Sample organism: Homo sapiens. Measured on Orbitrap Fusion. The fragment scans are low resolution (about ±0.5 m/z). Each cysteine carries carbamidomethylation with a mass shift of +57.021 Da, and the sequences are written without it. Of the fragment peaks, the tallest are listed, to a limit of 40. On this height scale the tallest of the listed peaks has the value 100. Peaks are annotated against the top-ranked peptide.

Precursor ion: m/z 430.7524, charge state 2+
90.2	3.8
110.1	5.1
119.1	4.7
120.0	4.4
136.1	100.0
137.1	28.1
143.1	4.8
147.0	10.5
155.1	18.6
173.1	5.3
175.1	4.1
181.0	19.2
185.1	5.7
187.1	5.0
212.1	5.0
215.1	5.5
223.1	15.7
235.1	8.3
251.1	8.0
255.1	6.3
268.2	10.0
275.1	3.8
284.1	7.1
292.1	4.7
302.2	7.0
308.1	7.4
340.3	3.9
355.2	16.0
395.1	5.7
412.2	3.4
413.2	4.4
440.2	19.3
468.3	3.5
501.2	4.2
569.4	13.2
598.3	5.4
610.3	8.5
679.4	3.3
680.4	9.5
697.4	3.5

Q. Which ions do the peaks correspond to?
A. [(155.1, "y1"), (235.1, "y4^2+"), (251.1, "y2-17"), (268.2, "y2"), (275.1, "b2-17"), (292.1, "b2"), (355.2, "y3"), (468.3, "y4"), (569.4, "y5"), (679.4, "y6-18"), (680.4, "y6-17"), (697.4, "y6")]

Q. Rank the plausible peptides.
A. YQTLSLK(+8.01)
Confidence: 0.99